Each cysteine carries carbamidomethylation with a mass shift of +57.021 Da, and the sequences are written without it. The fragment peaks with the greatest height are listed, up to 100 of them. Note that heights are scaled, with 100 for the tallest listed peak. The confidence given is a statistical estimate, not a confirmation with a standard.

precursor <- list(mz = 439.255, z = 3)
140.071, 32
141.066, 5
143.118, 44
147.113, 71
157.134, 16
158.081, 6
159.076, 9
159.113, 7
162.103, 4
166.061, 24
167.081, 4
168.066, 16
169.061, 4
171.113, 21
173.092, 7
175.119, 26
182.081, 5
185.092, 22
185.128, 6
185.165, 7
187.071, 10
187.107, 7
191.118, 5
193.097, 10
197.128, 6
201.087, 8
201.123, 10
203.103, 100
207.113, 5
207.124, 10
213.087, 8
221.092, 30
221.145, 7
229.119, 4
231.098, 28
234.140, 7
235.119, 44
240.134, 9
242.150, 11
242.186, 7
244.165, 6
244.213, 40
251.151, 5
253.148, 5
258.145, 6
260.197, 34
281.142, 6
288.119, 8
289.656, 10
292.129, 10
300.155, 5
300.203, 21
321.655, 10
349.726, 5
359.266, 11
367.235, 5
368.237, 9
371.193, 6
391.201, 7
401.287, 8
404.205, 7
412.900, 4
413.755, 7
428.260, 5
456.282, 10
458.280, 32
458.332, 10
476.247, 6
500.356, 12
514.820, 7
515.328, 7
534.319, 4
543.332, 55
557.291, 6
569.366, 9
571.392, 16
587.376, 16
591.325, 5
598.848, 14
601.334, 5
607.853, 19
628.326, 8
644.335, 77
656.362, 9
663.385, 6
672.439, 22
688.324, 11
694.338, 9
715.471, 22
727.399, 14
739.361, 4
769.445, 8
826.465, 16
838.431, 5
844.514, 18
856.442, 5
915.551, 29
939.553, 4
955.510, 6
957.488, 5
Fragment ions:
m/z 147.113: y1
m/z 260.197: y2
m/z 359.266: y3
m/z 458.332: y4
m/z 587.376: y5
m/z 715.471: y6
m/z 844.514: y7
m/z 915.551: y8
m/z 458.280: y8 2+
m/z 514.820: y9 2+
m/z 543.332: y10 2+
m/z 607.853: y11 2+
m/z 231.098: b2
m/z 288.119: b3
m/z 957.488: b9
m/z 242.186: y2-H2O
m/z 569.366: y5-H2O
m/z 349.726: y6-NH3 2+
m/z 413.755: y7-H2O 2+
m/z 598.848: y11-H2O 2+
m/z 213.087: b2-H2O
m/z 203.103: a2
m/z 242.150: int(GLA)
m/z 300.155: int(EGL)
m/z 371.193: int(EGLA)
m/z 456.282: int(KEVV)
Possible peptides:
  TEGLAEKEVVLK (prob. 0.99)
Monoisotopic mass: 1314.7395 Da | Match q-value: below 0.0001 | Taxon: Entamoeba histolytica | Stretches of unproven order: none

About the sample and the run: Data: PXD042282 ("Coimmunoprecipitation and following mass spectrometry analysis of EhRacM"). Material from Entamoeba histolytica HM-1:IMSS was analysed. Conditions of this sample: strain: HM-1:IMSS; material: trophozoites; genotype: HA-EhRacM overexpression; treatment: DSP crosslinking; medium: BIS medium; extract: anti-HA co-immunoprecipitation eluate. The peptides result from digestion with trypsin. Spectra from Orbitrap Fusion Lumos.